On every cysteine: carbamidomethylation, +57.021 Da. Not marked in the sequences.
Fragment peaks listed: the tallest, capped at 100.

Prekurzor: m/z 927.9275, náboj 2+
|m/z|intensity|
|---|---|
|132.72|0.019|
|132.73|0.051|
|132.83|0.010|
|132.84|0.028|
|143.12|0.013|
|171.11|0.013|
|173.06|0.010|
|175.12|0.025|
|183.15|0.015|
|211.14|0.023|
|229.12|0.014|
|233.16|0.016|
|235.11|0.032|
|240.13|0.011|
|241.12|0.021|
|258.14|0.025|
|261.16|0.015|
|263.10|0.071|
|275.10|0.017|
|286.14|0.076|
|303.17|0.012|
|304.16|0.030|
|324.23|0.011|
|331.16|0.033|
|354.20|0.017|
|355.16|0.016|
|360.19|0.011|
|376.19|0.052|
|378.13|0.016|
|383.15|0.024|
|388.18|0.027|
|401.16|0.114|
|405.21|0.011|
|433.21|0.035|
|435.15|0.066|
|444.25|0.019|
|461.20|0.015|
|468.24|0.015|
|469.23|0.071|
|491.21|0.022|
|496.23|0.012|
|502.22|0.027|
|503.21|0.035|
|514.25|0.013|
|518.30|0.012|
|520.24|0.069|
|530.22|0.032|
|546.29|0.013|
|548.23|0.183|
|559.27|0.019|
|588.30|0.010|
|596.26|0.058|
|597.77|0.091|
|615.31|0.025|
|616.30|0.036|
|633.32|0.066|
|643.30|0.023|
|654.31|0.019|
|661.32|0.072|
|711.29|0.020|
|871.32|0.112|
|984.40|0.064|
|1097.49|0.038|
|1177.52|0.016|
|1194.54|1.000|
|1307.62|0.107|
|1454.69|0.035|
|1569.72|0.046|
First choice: DGIDFLPLICDYEER (confident, 99%)
Modified residues: only the fixed ones
Precursor mass error: -5.5 ppm
Intensity explained: 79%
Bonds covered: 13 of 14
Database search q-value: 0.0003
Precursor neutral mass: 1853.840 Da
Residues the ladder does not order: D1-G2
Labelled peaks: y1 (175.12); y2 (304.16); y3 (433.21); y4 (596.26); y5 (711.29); y6 (871.32); y7 (984.40); y8 (1097.49); y9 (1194.54); y9^2 (597.77); y10 (1307.62); y10^2 (654.31); y11 (1454.69); y12 (1569.72); b2 (173.06); b3 (286.14); b4 (401.16); b5 (548.23); b6 (661.32); y9-17 (1177.52); b4-18 (383.15); b5-18 (530.22); b6-18 (643.30); a3 (258.14); a5 (520.24); a6 (633.32); int. GI-28 (143.12); int. GI (171.11); int. LP-28 (183.15); int. LP (211.14); int. ID (229.12); int. FL-28 (233.16); int. DF-28 (235.11); int. FL (261.16); int. DF (263.10); int. LPL (324.23); int. IDF (376.19)

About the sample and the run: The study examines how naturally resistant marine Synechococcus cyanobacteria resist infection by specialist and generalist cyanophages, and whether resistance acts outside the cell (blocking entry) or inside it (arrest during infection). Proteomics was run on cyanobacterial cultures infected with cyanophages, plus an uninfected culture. Conditions of this sample: organism: Synechococcus; treatment: cyanophage infection. Protein digestion was performed with trypsin. The mass spectrometer used was Q Exactive, with HCD as the fragmentation method.